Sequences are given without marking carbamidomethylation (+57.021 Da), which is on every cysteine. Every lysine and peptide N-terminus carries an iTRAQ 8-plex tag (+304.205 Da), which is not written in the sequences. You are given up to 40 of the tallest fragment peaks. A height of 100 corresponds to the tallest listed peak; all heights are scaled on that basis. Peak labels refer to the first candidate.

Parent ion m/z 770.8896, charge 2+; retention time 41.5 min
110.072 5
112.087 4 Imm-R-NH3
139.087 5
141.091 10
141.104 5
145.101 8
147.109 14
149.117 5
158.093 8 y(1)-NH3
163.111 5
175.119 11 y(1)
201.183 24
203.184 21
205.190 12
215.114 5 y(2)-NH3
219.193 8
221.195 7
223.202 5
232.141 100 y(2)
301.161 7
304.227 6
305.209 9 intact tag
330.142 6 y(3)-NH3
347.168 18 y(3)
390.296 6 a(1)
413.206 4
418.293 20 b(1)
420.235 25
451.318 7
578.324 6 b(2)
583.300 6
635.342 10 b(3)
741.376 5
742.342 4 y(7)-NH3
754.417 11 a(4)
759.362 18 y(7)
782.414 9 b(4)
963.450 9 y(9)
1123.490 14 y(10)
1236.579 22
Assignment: LCGFPSVEN(deam)GR, 0.99
Formula: C59[13C]7H105N18[15N]O21S | Theoretical neutral mass: 1539.7658 Da | Intensity explained: 56% | Bond coverage: 7 of 10 | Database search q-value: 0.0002

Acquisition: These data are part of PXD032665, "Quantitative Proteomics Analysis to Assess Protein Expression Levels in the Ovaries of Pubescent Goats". The sample comes from Capra hircus. The sample: strain: Anhui white goat; material: ovary; itraq mix: prepubertal and pubertal ovaries. Digestion protease: trypsin. The spectra were recorded on Q Exactive HF.